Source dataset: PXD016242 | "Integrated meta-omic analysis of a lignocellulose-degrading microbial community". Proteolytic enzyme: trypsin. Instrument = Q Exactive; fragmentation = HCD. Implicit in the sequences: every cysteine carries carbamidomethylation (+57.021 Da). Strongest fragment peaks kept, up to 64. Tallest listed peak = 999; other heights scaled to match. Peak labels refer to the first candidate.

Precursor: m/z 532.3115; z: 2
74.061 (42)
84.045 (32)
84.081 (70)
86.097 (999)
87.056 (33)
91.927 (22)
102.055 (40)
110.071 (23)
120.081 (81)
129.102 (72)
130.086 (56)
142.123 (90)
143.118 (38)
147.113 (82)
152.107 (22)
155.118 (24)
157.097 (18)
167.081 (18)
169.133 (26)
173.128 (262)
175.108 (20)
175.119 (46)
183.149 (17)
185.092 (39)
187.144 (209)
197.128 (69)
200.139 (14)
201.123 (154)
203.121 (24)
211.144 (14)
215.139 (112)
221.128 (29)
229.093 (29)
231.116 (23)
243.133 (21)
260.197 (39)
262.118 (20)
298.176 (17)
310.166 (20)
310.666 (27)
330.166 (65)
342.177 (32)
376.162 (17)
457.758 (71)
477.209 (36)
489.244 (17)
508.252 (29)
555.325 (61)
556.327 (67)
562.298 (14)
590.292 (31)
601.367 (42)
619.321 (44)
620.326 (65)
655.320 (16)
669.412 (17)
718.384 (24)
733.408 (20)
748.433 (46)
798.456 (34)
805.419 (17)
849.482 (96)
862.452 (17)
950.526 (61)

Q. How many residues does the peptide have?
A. 9 residues long.

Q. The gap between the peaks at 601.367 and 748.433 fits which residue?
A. Delta = 147.066; match: phenylalanine (F) (residue mass 147.068).

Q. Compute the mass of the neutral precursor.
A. Using (m/z − 1.00728) × 2, the mass is 1062.608 Da.

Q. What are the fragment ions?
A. {"y1": 147.113, "y2": 260.197, "y5": 601.367, "y6": 748.433, "y7": 849.482, "y8": 950.526, "b2": 215.139, "y1-18": 129.102, "y1-17": 130.086, "b2-18": 197.128, "b3-18": 298.176, "a2": 187.144, "internal NN": 229.093, "internal FN": 262.118, "internal NNI": 342.177, "internal FNN": 376.162, "internal TFNN": 477.209, "internal FNNI": 489.244, "T immonium": 74.061, "K-17 immonium": 84.081, "L/I immonium": 86.097, "N immonium": 87.056, "F immonium": 120.081}

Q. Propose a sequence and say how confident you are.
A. ITTFNNIIK
Est. probability: 99%

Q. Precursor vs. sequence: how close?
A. Calculated m/z: 532.3109; error: +1.0 ppm.